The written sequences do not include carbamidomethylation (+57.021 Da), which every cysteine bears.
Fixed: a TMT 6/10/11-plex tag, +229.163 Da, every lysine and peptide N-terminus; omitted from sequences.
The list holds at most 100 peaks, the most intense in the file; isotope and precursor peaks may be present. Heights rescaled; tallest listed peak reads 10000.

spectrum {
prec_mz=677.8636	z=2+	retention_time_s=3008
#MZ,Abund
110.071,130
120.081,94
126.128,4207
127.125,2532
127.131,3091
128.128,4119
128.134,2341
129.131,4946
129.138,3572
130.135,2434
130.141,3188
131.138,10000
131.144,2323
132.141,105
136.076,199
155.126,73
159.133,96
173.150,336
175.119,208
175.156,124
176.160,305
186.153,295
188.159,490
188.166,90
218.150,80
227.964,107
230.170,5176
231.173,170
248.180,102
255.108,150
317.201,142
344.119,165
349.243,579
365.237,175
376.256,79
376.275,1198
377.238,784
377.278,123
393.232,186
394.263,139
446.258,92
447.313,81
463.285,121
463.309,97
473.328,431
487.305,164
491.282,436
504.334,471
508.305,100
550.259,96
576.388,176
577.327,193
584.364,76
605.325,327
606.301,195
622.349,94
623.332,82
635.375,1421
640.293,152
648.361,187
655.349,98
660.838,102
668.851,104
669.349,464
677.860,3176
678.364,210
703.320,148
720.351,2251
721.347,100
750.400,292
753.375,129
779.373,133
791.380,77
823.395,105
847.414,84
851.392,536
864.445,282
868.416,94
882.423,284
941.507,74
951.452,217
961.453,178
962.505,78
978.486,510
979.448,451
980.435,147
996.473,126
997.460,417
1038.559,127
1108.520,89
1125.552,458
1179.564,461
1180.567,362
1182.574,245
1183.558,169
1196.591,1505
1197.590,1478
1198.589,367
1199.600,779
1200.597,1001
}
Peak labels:
120.081,Imm-F
126.128,tag reporter
127.125,tag reporter
127.131,tag reporter
128.128,tag reporter
128.134,tag reporter
129.131,tag reporter
129.138,tag reporter
130.135,tag reporter
130.141,tag reporter
131.138,tag reporter
131.144,tag reporter
132.141,tag reporter iso1
230.170,tag ion
231.173,tag ion iso1
344.119,internal NND
349.243,a1
376.275,y1
377.238,b1
377.278,y1 iso1
463.285,a2
487.305,y2-NH3
491.282,b2
504.334,y2
577.327,a3
605.325,b3
635.375,y3
668.851,precursor-H2O 2+
669.349,precursor-NH3 2+
677.860,precursor 2+
678.364,precursor 2+ iso1
703.320,b4-NH3
720.351,b4
750.400,y4
823.395,a5
847.414,y5-NH3
851.392,b5
864.445,y5
951.452,a6
978.486,y6
979.448,b6
Best match: FNNDMQK [99%]
Chemical formula: C53[13C]8H97N13[15N]2O17S
Precursor error: +0.7 ppm
Cleavages seen: 6 of 6
Protein: SD01637p (Paip1, Q7K581)
Organism: Drosophila melanogaster
Precursor neutral mass: 1353.713 Da
Residues the ladder does not order: none

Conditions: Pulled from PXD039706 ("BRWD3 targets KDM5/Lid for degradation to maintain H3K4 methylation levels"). Sample species: Drosophila melanogaster. Recorded for this sample: material: embryos; time: 18-24 h after egg laying; extract: anti-HA immunoprecipitation; mixed conditions: BRWD3-HA IP and Oregon-R control IP, 3 replicates each. The digestion used trypsin. Instrument used: Orbitrap Fusion. Fragmentation used: HCD.